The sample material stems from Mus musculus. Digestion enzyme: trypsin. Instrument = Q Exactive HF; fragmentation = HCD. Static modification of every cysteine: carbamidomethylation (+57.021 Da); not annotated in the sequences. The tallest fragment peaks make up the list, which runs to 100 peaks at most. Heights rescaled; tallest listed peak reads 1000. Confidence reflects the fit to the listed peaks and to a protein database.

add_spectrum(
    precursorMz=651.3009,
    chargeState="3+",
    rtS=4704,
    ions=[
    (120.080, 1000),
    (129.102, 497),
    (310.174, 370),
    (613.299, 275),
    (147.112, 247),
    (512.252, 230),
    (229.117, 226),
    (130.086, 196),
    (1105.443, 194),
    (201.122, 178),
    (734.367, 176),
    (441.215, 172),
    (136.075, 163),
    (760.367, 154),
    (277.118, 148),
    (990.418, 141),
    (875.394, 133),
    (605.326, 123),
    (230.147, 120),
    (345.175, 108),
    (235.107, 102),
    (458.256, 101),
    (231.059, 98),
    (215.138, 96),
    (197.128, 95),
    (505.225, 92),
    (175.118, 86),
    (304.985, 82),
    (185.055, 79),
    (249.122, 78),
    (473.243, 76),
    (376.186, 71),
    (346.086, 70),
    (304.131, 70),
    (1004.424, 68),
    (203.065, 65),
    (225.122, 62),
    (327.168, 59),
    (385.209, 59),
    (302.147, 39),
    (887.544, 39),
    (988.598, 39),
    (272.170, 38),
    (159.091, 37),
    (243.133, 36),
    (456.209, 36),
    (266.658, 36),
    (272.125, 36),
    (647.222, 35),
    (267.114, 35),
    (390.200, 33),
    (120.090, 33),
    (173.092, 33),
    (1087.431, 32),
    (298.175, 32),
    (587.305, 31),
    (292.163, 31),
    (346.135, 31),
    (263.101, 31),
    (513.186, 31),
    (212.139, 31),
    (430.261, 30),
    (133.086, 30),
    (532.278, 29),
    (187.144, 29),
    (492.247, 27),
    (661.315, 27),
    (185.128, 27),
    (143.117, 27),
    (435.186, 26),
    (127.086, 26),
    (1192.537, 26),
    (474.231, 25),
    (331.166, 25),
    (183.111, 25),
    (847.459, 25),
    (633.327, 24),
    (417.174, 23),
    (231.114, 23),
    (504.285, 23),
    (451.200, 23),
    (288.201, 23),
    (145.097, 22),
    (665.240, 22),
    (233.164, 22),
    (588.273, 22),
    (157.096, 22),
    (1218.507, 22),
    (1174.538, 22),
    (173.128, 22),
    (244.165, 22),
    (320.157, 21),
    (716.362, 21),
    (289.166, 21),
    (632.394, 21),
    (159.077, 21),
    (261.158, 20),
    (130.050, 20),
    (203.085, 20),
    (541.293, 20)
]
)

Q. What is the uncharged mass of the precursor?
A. 1950.881 Da; that is (m/z − 1.00728) times 3.

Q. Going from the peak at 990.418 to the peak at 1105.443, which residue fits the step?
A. A gap of 115.025 fits aspartate (D), residue mass 115.027.

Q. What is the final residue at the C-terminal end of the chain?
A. K = lysine.

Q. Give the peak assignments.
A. y1 147.112; y2 310.174; y3 441.215; y4 512.252; y5 613.299; y6 760.367; y7 875.394; y8 990.418; y9 1105.443; b2 230.147; b3 345.175; b3(2+) 173.092; b4 458.256; b5 605.326; b6 734.367; b7 847.459; b10 1192.537; y1-18 129.102; y1-17 130.086; y2-18 292.163; y9-18 1087.431; b2-18 212.139; b3-18 327.168; b6-18 716.362; a4 430.261; DL-28 internal 201.122; DD-28 internal 203.065; AM internal 203.085; EL-28 internal 215.138; EL-18 internal 225.122; DL internal 229.117; DD internal 231.059; FT-18 internal 231.114; LF-28 internal 233.164; DF-28 internal 235.107; EL internal 243.133; FT internal 249.122; LF internal 261.158; DF internal 263.101; FE internal 277.118; FTA-18 internal 302.147; TAM internal 304.131; FTA internal 320.157; DDD internal 346.086; DLF internal 376.186; LFE internal 390.200; DFTA internal 435.186; FTAM internal 451.200; DLFE internal 505.225; F immonium 120.080; Y immonium 136.075

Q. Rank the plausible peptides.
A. TKDLFELDDDFTAMYK (confidence 99%)